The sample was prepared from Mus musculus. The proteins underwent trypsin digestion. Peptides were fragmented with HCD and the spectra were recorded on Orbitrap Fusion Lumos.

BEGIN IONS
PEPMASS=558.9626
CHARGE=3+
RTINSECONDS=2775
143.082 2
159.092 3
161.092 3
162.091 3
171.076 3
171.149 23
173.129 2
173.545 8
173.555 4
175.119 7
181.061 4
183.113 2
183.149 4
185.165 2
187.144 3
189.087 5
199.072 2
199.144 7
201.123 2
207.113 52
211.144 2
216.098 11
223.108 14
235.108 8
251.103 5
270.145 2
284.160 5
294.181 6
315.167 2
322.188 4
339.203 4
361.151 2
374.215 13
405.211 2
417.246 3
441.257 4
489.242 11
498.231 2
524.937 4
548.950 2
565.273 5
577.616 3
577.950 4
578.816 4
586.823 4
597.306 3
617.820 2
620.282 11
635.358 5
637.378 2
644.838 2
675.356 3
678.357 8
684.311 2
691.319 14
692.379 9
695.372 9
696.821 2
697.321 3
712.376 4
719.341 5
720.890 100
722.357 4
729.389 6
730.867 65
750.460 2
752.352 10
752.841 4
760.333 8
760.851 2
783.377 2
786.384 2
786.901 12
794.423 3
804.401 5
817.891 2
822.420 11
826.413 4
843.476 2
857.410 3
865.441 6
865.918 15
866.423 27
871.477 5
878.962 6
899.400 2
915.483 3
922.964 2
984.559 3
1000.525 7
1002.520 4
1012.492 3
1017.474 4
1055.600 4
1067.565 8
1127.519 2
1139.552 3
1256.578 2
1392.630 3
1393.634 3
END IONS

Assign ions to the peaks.
175.119: y1 | 207.113: a2 | 235.108: b2 | 374.215: y3 | 441.257: internal-GNLR | 489.242: y4 | 578.816: y10(2+) | 620.282: y5 | 635.358: y11(2+) | 675.356: b6 | 691.319: y6 | 692.379: y12(2+) | 712.376: y13-NH3(2+) | 720.890: y13(2+) | 794.423: y14(2+) | 804.401: y7 | 871.477: b8 | 984.559: b9 | 1000.525: y9 | 1055.600: b10

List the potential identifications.
SFGNLRPVLAMDAQR, 99%

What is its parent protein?
Integrin alpha-M (Itgam, P05555), residues 744 to 758 (shared; other genes: 7).

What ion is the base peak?
For m/z 720.890, the assignment is y13(2+): the last 13 residues (GNLRPVLAMDAQR), charge 2+.

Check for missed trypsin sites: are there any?
Missed cleavages: none.